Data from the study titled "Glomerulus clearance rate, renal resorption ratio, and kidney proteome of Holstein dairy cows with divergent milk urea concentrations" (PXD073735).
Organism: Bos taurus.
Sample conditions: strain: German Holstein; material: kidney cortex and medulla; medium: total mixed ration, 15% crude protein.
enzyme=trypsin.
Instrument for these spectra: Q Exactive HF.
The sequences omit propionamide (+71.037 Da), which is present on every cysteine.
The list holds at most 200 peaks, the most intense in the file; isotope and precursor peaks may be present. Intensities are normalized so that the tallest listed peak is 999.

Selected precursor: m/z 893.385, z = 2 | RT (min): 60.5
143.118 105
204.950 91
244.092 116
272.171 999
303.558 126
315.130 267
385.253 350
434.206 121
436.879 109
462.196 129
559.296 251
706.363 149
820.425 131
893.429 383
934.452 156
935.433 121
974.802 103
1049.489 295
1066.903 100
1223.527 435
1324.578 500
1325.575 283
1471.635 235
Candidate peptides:
1. ADQFTCDNNFCIPR (very high)
Modifications: only the fixed ones | Calculated monoisotopic mass: 1784.7610 Da | Intensity explained: 80% | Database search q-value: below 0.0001 | Species: Bos taurus | Observed mass: 1784.755 Da | Order not fixed by the main ion series: A1-Q3, P13-R14
Fragment ions: int. DQ (244.09) | y2 (272.17) | b3 (315.13) | y3 (385.25) | a4 (434.21) | b4 (462.20) | y4 (559.30) | y5 (706.36) | y6 (820.43) | y7 (934.45) | y8 (1049.49) | y9 (1223.53) | y10 (1324.58) | y10 isotope (1325.58) | y11 (1471.64)